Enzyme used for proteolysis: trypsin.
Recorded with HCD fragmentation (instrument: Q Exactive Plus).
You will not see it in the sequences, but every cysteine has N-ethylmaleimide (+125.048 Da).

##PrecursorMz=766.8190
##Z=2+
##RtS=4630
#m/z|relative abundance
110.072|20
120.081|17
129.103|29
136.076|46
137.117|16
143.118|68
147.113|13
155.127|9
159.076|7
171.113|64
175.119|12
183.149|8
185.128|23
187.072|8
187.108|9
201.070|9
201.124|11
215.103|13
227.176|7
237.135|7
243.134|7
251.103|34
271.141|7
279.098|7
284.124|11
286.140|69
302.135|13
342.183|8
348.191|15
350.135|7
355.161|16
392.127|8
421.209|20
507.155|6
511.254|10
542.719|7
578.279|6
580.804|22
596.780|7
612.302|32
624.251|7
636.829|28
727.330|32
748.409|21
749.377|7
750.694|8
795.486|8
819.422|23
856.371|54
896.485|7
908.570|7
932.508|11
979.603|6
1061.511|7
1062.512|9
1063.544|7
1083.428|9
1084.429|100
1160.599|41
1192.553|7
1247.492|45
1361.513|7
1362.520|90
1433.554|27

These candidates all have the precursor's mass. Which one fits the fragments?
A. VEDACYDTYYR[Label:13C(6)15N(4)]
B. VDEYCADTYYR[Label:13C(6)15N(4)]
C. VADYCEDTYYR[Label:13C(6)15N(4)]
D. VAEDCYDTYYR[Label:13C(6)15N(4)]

It is C, VADYCEDTYYR[Label:13C(6)15N(4)].

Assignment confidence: very high, 99%
Annotated peaks: 185.128 [y1]; 348.191 [y2]; 511.254 [y3]; 612.302 [y4]; 727.330 [y5]; 856.371 [y6]; 1084.429 [y7]; 542.719 [y7²⁺]; 1247.492 [y8]; 624.251 [y8²⁺]; 1362.520 [y9]; 1433.554 [y10]; 171.113 [b2]; 286.140 [b3]; 355.161 [y5-H2O²⁺]; 143.118 [a2]; 159.076 [int. AD-CO]; 187.072 [int. AD]; 251.103 [int. DY-CO]; 279.098 [int. DY]; 350.135 [int. ADY]; 392.127 [int. YC]; 507.155 [int. DYC]; 136.076 [immonium Y]